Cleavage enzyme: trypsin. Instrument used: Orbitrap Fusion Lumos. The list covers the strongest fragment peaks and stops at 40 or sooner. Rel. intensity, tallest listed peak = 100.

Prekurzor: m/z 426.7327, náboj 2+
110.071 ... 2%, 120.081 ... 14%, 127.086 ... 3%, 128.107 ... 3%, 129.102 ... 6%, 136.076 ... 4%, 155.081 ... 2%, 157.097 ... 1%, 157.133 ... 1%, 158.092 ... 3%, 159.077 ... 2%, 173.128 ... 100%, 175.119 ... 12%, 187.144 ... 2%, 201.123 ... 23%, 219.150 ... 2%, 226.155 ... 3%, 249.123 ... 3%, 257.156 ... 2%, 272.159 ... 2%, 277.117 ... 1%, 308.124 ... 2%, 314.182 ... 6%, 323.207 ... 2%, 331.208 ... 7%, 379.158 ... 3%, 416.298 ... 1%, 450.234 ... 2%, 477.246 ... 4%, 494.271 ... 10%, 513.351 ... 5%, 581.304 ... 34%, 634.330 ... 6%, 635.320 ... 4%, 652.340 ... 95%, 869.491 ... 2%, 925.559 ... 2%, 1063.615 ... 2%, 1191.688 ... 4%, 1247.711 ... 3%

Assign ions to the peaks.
{"y1+ +R": 175.119, "y3+ +GV": 331.208, "y4+ +Y": 494.271, "y5+ +S": 581.304, "y6+ +A": 652.340, "b2+ +SL": 201.123, "b3+ +A": 272.159, "y1-NH3+": 158.092, "y3-NH3+": 314.182, "y4-NH3+": 477.246, "y6-H2O+": 634.330, "y6-NH3+": 635.320, "a2+": 173.128, "int(GV-CO)": 129.102, "int(GV)": 157.097, "int(AS)": 159.077, "int(SYG)": 308.124, "int(ASYG)": 379.158, "Y immonium": 136.076}

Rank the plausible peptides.
1. SLASYGVR (99%)

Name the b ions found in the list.
b2 and b3.